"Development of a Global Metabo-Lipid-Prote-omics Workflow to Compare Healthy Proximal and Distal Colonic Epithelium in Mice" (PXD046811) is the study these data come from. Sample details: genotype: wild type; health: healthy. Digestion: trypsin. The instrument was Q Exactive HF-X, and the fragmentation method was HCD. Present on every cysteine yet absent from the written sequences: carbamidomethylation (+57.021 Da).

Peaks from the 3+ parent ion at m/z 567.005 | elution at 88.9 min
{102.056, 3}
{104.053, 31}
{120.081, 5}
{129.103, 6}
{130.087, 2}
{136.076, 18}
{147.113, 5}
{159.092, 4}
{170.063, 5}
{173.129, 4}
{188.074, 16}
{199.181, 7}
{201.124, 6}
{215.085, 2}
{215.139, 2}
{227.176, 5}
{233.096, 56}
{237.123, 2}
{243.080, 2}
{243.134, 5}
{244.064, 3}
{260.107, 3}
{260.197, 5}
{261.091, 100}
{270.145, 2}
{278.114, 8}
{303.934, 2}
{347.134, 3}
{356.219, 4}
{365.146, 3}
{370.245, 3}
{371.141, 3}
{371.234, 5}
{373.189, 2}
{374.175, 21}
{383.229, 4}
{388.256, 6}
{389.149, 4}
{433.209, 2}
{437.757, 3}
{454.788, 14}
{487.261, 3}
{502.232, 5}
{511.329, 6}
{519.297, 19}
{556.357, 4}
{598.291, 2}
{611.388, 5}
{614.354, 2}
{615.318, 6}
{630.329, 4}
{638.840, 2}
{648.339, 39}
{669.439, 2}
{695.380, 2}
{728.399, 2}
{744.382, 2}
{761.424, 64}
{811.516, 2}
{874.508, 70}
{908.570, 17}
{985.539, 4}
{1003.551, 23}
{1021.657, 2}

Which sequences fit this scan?
YNSLSILPAALGKPVR
ID confidence: 99%

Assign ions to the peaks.
mz,ion
136.076,imm(Y)
261.091,b2-NH3
278.114,b2
347.134,b3-H2O
365.146,b3
370.245,internal-ALGK
454.788,y9 2+
511.329,y10 2+
556.357,y5
611.388,y12 2+
669.439,y6
811.516,y8
908.570,y9
1021.657,y10
Likely co-fragmented peptide: MEILEMQLK [z=2] - y1 147.113, y2 260.197, b3 374.175, y3 388.256, b4 487.261, y4 519.297, y5 648.339, y6 761.424, y7 874.508, y8 1003.551